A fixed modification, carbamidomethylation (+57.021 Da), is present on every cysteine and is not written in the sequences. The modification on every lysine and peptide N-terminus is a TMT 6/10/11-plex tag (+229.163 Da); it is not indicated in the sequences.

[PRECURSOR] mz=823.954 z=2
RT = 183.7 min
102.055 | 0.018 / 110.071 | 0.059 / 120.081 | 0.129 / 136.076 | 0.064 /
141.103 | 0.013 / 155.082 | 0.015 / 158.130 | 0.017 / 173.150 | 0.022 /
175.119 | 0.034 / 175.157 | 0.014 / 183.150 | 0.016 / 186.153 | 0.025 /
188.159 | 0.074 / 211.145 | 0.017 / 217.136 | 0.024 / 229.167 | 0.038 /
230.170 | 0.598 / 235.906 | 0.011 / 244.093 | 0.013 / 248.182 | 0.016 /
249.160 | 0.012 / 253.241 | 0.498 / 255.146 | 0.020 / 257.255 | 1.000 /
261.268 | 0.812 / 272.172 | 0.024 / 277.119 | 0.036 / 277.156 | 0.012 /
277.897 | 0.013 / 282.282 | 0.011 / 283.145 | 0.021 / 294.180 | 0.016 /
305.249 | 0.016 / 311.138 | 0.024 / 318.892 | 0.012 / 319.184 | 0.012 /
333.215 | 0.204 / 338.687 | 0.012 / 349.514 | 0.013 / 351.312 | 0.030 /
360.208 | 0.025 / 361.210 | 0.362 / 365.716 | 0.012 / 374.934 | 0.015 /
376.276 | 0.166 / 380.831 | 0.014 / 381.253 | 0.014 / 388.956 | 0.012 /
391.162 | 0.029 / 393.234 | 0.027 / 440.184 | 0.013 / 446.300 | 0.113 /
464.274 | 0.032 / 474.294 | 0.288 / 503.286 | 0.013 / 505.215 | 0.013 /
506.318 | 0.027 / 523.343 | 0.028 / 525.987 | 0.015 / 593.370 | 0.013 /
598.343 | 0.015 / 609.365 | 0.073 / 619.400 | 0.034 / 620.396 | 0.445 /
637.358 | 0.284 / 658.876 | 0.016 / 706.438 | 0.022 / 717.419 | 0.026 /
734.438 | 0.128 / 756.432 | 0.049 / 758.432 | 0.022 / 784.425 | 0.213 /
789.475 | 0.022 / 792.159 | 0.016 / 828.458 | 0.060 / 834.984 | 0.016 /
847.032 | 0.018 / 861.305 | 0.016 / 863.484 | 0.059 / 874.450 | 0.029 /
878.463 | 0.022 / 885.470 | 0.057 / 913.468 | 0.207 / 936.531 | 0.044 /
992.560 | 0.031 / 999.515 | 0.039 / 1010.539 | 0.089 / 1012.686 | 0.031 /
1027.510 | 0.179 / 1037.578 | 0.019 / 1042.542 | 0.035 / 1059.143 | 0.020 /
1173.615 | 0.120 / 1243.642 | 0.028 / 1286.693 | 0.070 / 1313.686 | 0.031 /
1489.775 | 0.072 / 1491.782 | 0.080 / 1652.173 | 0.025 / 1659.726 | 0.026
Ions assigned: 376.28 -> y1; 523.34 -> y2; 620.40 -> y3; 734.44 -> y4; 863.48 -> y5; 1173.62 -> y7; 1286.69 -> y8; 361.21 -> b1; 474.29 -> b2; 637.36 -> b3; 784.43 -> b4; 913.47 -> b5; 1027.51 -> b6; 506.32 -> y2-NH3; 717.42 -> y4-NH3; 333.22 -> a1; 446.30 -> a2; 609.37 -> a3; 756.43 -> a4; 885.47 -> a5; 999.52 -> a6; 244.09 -> int(EN); 249.16 -> int(IY-CO); 277.12 -> int(FE); 277.16 -> int(IY); 283.15 -> int(YF-CO); 311.14 -> int(YF); 391.16 -> int(FEN); 440.18 -> int(YFE); 102.06 -> E immonium; 120.08 -> F immonium; 136.08 -> Y immonium; 230.17 -> cleaved tag
Hits: {"MIYFENPFK": 0.99}
Mods: only the fixed ones | Intensity explained: 51% | Bonds covered: 8 of 8 | Source protein: Galectin (MGAL_10B009328, A0A8B6G7F6) | Species: Mytilus galloprovincialis | Observed mass: 1645.893 Da

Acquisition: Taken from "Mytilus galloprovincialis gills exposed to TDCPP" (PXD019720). In terms of species, the sample is from Mytilus galloprovincialis. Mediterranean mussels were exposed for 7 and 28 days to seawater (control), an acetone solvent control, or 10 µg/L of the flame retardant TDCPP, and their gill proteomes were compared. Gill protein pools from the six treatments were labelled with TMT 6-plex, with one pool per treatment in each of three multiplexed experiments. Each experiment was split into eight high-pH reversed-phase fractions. Conditions of this sample: run type: fraction series; material: gills; mixed conditions: control, solvent control (acetone) and TDCPP 10 µg/L at 7 and 28 days; extract: high pH reversed-phase peptide fraction; fraction: fraction 8. Digestion: trypsin. The mass spectrometer was LTQ Orbitrap Elite.